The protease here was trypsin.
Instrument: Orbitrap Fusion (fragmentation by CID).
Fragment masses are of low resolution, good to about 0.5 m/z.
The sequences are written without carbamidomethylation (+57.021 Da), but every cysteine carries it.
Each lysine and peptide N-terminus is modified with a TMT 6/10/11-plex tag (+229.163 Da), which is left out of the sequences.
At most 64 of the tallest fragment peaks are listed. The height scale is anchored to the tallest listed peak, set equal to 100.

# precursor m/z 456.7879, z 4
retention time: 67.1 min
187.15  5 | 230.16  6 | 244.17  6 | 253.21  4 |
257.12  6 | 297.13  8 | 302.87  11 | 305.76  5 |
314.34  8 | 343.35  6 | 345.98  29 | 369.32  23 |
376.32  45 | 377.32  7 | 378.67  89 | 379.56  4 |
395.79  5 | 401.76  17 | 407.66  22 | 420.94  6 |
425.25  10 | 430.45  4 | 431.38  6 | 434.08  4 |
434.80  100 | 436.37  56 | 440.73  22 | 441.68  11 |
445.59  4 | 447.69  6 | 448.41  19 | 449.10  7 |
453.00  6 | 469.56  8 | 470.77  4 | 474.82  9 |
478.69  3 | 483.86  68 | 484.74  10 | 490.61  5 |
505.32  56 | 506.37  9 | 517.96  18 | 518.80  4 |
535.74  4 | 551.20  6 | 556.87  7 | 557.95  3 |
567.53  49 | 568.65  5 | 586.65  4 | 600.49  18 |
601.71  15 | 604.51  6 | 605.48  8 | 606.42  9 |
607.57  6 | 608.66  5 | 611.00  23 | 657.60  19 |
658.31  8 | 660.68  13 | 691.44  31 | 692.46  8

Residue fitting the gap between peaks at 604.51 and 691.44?
The separation is 86.93, consistent with serine (S) at residue mass 87.03.

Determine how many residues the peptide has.
Residue count: 10.

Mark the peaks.
376.32 y1+ +K, 505.32 y2+ +E, 604.51 y3+ +V, 302.87 y3++, 691.44 y4+ +S, 395.79 y5++ +V, 517.96 b5++, 567.53 b6++ +V, 378.67 b6+++, 611.00 b7++ +S, 660.68 b8++ +V, 440.73 b8+++, 483.86 b9+++ +E, 377.32 y1+ M+1, 506.37 y2+ M+1, 692.46 y4+ M+1

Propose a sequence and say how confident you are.
HKPNVVSVEK - firm

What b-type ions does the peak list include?
b5, b6, b7, b8 and b9.

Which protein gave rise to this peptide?
Tyrosine-protein kinase JAK1 (JAK1, P23458), residues 327 to 336.